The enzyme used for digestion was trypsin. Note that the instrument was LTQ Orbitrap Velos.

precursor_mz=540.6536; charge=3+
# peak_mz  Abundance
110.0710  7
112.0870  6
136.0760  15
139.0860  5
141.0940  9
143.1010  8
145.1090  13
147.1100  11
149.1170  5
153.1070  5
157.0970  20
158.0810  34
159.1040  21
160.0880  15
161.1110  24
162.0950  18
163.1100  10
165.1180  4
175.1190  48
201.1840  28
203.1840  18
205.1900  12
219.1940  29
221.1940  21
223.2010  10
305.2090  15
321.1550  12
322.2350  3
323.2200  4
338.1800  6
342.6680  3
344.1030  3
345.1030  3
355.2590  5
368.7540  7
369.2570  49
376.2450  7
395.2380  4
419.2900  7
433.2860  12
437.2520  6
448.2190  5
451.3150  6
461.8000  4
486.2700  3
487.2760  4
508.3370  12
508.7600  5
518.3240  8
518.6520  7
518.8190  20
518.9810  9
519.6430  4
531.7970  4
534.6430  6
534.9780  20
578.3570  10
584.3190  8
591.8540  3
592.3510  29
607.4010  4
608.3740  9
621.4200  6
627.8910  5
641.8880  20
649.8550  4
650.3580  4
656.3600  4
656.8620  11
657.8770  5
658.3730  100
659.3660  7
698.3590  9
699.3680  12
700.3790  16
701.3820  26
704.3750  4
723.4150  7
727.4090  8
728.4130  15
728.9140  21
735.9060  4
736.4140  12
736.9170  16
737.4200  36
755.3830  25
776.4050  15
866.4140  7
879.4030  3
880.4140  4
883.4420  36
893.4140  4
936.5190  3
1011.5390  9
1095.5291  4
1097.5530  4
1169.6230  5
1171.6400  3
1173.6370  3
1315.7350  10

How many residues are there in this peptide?
The peptide has 8 residues.

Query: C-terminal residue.
R, that is, arginine.

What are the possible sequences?
1. [iTRAQ8plex]-K[iTRAQ8plex]QGNFVYR - 0.99

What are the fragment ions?
112.0870 [immonium R-NH3], 136.0760 [immonium Y], 175.1190 [y1], 305.2090 [whole tag], 321.1550 [y2-NH3], 338.1800 [y2], 369.2570 [b1++], 433.2860 [b2++], 437.2520 [y3], 461.8000 [b3++], 518.8190 [b4++], 534.6430 [precursor-H2O+++], 534.9780 [precursor-NH3+++], 584.3190 [y4], 592.3510 [b5++], 641.8880 [b6++], 698.3590 [y5], 723.4150 [b7++], 755.3830 [y6], 866.4140 [y7-NH3], 883.4420 [y7]

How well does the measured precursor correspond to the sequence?
A theoretical m/z of 540.6541 puts the error at -0.9 ppm.